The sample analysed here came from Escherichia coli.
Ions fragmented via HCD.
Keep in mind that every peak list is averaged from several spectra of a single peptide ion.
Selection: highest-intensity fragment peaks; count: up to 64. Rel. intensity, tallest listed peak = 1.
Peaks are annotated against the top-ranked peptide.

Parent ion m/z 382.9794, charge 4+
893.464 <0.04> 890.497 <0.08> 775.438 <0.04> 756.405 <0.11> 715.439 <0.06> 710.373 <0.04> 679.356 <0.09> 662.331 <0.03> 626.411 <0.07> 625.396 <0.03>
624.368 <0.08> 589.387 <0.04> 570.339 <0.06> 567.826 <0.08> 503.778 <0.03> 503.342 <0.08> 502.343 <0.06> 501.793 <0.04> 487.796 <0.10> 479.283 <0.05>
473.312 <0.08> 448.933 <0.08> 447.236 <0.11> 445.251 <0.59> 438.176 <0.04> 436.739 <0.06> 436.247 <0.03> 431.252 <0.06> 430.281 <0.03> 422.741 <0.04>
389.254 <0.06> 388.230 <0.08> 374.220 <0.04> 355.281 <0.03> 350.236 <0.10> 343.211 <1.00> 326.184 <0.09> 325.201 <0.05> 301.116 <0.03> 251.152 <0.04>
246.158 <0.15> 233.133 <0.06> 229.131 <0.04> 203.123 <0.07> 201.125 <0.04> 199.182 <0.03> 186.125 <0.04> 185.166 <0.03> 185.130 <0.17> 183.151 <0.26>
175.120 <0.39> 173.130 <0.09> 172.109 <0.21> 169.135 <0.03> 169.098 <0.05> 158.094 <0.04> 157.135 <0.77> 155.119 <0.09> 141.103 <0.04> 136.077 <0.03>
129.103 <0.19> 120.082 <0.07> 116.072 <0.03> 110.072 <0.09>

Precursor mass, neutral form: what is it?
The neutral mass is 1527.888 Da, from (m/z − 1.00728) × 4.

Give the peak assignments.
175.120 is y1+ +R, 246.158 is y2+ +A, 343.211 is y3+ +P, 172.109 is y3++, 570.339 is y5+ +NI, 756.405 is y7+ +GE, 893.464 is y8+ +H, 447.236 is y8++, 503.778 is y9++ +L, 567.826 is y10++ +K, 624.368 is y11++ +L, 448.933 is y12+++ +P, 185.130 is b2+ +AI, 158.094 is y1-NH3+, 229.131 is y2-NH3+, 325.201 is y3-H2O+, 326.184 is y3-NH3+, 157.135 is a2+, 141.103 is int(PA-CO), 169.098 is int(PA), 251.152 is int(LH), 301.116 is int(GEN), 438.176 is int(HGEN), 589.387 is int(PLKLH), 110.072 is H immonium

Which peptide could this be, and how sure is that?
AIPLKLHGENIPAR, almost certain